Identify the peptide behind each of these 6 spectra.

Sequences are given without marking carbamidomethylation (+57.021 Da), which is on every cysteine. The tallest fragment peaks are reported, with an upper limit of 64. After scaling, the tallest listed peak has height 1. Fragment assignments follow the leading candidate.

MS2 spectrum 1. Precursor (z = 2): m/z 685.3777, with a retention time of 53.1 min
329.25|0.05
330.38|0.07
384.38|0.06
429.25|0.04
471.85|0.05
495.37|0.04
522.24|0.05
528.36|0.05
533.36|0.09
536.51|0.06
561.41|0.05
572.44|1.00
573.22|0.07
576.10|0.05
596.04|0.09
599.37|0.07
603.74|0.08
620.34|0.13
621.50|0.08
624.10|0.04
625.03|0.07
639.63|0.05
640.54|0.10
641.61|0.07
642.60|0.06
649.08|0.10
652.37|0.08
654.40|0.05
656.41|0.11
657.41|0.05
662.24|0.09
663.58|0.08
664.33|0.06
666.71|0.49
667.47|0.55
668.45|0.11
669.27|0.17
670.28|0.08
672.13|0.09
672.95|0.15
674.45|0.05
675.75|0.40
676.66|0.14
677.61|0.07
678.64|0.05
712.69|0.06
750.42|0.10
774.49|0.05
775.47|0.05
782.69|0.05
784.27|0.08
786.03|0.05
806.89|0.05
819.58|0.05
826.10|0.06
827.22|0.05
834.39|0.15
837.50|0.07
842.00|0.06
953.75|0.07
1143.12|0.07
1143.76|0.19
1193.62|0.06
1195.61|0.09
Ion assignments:
m/z 533.36: y4
m/z 620.34: y5 +S
m/z 834.39: y7 +DV
m/z 1143.76: y10 +PVL
m/z 572.44: y10^2
m/z 536.51: b5
m/z 750.42: b7 +DV
m/z 837.50: b8 +S
m/z 1195.61: b11 +DGW
m/z 819.58: b8-H2O
Best hit: LLPVLDVSDGWR (0.90)

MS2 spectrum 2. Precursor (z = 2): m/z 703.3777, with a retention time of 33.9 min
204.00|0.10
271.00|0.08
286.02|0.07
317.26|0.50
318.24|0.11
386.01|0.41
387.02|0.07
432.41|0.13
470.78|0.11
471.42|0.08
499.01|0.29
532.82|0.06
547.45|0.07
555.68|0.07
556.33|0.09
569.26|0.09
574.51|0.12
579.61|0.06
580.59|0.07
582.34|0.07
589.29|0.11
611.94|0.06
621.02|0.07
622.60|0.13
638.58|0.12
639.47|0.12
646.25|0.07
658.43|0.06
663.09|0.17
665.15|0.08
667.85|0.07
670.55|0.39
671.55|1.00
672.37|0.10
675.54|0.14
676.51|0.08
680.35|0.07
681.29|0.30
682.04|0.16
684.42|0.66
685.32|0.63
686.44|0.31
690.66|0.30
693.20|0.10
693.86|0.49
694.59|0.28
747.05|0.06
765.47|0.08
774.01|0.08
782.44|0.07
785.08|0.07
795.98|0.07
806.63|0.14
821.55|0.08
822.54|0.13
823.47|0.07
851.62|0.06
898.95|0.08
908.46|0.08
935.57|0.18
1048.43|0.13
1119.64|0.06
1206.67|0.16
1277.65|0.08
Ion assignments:
m/z 432.41: y4
m/z 579.61: y5 +M(+15.99)
m/z 693.20: y6 +N
m/z 806.63: y7 +I
m/z 935.57: y8 +E
m/z 1048.43: y9 +L
m/z 1119.64: y10 +A
m/z 1206.67: y11 +S
m/z 1277.65: y12 +A
m/z 639.47: y12^2
m/z 471.42: b5
m/z 582.34: b6-H2O
m/z 694.59: precursor-H2O^2
Best hit: KASALEINM(+15.99)VASR (0.90)

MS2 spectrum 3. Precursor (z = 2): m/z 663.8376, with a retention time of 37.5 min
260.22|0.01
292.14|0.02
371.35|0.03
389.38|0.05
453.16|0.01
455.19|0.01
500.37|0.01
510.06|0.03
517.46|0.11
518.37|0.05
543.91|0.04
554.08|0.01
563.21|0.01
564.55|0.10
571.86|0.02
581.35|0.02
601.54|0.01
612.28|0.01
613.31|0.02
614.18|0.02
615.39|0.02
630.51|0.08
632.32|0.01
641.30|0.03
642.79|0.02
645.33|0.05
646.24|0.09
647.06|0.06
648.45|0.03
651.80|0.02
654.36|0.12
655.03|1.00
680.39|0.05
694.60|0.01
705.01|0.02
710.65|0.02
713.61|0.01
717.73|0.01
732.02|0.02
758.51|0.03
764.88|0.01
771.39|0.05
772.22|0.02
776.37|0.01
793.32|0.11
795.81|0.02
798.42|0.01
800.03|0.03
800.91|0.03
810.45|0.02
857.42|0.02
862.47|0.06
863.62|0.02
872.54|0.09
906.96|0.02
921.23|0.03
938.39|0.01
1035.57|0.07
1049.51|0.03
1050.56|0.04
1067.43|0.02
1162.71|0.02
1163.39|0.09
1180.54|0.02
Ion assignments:
m/z 389.38: y3 +ELK
m/z 517.46: y4 +Q
m/z 630.51: y5 +I
m/z 758.51: y6 +Q
m/z 872.54: y7 +N
m/z 1035.57: y8 +Y
m/z 371.35: y3-H2O
m/z 680.39: b5-NH3
m/z 793.32: b6-NH3
m/z 1049.51: b8-H2O
m/z 1050.56: b8-NH3
m/z 655.03: precursor-H2O^2
Best hit: QYYNQIQELK (0.99)

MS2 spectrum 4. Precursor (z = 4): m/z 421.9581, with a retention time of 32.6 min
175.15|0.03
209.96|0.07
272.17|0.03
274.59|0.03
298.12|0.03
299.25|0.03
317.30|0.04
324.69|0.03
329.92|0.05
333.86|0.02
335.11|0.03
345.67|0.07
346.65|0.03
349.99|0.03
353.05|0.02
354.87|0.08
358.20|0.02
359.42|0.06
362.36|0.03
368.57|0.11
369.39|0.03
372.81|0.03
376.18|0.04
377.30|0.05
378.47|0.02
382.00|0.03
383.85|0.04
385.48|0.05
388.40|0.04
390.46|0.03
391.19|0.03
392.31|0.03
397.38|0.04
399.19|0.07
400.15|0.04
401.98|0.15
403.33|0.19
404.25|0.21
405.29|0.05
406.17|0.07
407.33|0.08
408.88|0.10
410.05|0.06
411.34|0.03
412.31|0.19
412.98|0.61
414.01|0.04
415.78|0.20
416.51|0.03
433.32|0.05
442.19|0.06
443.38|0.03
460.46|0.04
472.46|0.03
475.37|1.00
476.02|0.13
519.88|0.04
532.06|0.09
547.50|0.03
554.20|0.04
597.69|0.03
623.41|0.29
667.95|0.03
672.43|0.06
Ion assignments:
m/z 175.15: y1 +R
m/z 272.17: y2 +P
m/z 401.98: y6^2
m/z 475.37: y7^2 +M(+15.99)
m/z 532.06: y8^2 +I
m/z 623.41: b5
m/z 368.57: b6^2 +I
Best hit: DKTDYIM(+15.99)YNPRPR (0.95)

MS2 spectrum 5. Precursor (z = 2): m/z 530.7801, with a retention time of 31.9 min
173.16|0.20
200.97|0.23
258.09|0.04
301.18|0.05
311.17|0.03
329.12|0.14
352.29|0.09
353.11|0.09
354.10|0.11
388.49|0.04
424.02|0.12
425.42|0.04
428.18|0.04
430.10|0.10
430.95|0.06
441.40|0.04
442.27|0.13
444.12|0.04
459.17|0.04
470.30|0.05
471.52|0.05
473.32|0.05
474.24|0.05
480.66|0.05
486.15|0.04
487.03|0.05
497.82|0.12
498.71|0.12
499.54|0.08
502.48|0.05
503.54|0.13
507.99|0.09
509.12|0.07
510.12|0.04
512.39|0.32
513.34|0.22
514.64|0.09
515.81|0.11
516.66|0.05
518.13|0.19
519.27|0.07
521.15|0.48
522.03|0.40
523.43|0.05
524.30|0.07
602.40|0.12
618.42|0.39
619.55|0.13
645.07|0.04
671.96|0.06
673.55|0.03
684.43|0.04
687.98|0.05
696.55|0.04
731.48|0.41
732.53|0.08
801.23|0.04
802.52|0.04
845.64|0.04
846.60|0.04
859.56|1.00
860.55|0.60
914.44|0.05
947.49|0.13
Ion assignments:
m/z 602.40: y6
m/z 731.48: y7 +E
m/z 947.49: y9 +SE
m/z 200.97: b2 +IS
m/z 459.17: b4 +EE
m/z 914.44: b9
m/z 684.43: b7-H2O
m/z 173.16: a2
m/z 732.53: y7 iso1
Best hit: ISEEGEGVIK (0.99)

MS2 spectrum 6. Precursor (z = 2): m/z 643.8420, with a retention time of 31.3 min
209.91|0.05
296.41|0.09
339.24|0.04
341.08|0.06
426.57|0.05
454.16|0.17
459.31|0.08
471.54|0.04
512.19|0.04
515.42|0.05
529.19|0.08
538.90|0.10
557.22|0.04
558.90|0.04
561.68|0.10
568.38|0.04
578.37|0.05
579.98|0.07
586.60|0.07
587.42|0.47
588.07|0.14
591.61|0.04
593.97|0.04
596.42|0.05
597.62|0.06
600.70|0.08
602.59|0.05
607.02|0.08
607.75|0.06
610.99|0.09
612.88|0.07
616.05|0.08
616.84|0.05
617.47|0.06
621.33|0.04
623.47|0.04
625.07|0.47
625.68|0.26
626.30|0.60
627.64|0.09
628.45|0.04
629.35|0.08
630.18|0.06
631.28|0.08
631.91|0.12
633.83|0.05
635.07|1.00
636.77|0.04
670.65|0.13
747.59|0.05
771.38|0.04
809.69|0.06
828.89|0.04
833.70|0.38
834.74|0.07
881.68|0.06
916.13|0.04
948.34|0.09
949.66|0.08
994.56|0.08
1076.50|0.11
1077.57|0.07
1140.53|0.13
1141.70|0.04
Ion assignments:
m/z 459.31: y4
m/z 948.34: y8
m/z 1076.50: y10 +GA
m/z 538.90: y10^2
m/z 587.42: y11^2 +P
m/z 339.24: b4
m/z 454.16: b5 +D
m/z 1140.53: b11
m/z 635.07: precursor-H2O^2
m/z 1077.57: y10 iso1
m/z 1141.70: b11 iso1
Best hit: LPGADYPNPSKK (0.99)

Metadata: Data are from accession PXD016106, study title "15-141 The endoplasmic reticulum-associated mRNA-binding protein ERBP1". Species sampled: Trypanosoma brucei. Digested with trypsin. The instrument was LTQ Orbitrap, and the fragmentation method was CID. Expect fragment mass errors of up to 0.5 m/z.